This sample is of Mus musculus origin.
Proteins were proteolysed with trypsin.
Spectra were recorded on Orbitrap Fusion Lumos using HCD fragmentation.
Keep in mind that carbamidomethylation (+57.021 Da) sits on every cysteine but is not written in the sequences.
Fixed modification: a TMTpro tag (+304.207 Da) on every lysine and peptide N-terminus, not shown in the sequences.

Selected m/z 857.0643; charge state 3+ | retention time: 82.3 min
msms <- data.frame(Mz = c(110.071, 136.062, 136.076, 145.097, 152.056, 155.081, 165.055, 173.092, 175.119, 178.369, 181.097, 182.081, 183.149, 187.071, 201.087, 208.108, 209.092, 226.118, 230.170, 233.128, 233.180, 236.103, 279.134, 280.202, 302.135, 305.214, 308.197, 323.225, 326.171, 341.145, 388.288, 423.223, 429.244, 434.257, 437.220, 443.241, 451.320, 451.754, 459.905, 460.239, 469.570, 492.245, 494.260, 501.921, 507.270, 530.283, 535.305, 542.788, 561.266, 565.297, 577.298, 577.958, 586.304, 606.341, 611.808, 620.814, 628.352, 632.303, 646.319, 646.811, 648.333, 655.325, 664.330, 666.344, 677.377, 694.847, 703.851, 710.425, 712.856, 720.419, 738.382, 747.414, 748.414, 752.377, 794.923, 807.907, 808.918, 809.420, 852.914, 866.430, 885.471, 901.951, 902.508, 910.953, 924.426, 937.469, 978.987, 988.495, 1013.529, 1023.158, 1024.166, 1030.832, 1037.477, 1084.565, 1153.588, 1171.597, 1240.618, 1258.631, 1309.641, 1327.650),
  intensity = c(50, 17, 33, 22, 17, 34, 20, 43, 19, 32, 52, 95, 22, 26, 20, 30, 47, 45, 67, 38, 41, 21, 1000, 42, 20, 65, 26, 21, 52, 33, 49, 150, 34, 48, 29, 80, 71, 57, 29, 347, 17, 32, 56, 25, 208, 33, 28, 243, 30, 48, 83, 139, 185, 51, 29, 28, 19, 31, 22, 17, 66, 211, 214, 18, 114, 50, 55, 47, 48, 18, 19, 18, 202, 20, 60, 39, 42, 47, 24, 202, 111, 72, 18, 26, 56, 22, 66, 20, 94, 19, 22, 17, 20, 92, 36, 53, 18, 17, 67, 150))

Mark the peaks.
110.071 is immonium H, 136.076 is immonium Y, 145.097 is internal TA-CO, 155.081 is internal TA-H2O, 173.092 is internal TA, 182.081 is y1, 187.071 is internal DA, 201.087 is internal AE, 279.134 is y2, 302.135 is internal TAE, 305.214 is cleaved tag, 308.197 is internal PPI, 326.171 is internal PID, 423.223 is internal PPID, 434.257 is b1, 443.241 is b6++, 494.260 is internal PPIDA, 507.270 is b7++, 535.305 is b2, 542.788 is b8++, 565.297 is internal PPIDAA, 577.298 is b9-H2O++, 586.304 is b9++, 606.341 is b3, 620.814 is b10-H2O++, 664.330 is b11-H3PO4++, 677.377 is b4, 712.856 is b12-H3PO4++, 720.419 is a5, 748.414 is b5, 885.471 is b6, 910.953 is b16-H3PO4++, 924.426 is b15++, 1013.529 is b7, 1037.477 is b18-NH3++, 1084.565 is b8, 1153.588 is b9-H2O, 1171.597 is b9, 1240.618 is b10-H2O, 1258.631 is b10, 1327.650 is b11-H3PO4

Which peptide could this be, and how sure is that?
1. ETAAAHQASSS[+79.9663]PPIDAATAEPY - fairly confident
2. ETAAAHQASS[+79.9663]SPPIDAATAEPY - doubtful
The fragments leave the site open.